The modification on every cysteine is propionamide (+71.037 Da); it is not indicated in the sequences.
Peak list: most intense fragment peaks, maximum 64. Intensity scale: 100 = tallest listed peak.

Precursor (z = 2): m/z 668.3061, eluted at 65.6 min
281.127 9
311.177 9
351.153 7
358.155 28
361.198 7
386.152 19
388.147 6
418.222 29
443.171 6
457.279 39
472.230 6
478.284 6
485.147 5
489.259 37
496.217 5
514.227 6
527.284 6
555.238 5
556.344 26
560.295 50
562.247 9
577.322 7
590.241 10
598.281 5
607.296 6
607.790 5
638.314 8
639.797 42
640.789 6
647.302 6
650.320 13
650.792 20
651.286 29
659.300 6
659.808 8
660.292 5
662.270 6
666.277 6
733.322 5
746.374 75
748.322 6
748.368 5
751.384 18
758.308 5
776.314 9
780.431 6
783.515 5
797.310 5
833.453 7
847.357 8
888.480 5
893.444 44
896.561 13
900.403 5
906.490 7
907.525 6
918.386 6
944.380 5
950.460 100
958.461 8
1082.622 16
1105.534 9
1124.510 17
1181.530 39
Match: GPGCGFWAAGWR, very strong, 99%
PTMs: only the fixed ones
Precursor mass error: -0.2 ppm
Intensity explained: 59%
Source protein: Pre-mRNA-processing-splicing factor 8 (PRPF8, Q6P2Q9)
Protein's organism: Homo sapiens
Precursor neutral mass: 1334.598 Da
Order not fixed by the main ion series: W11-R12
Fragment ions:
a4 358.155
y2 361.198
b4 386.152
y3 418.222
b5 443.171
y4-NH3 472.230
y4 489.259
y5 560.295
a6 562.247
b6 590.241
y11^2+ 639.797
precursor-H2O^2+ 659.300
y6 746.374
a7 748.322
b7-H2O 758.308
b7 776.314
b8 847.357
y7 893.444
b9 918.386
y8 950.460
y9 1124.510
y10 1181.530

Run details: organism=Homo sapiens. Recorded for this sample: material: cerebral cortex; clinical group: chronic traumatic encephalopathy; extract: sarkosyl-insoluble fraction. Enzymatic digestion was performed using trypsin. The peptides were measured on timsTOF Pro.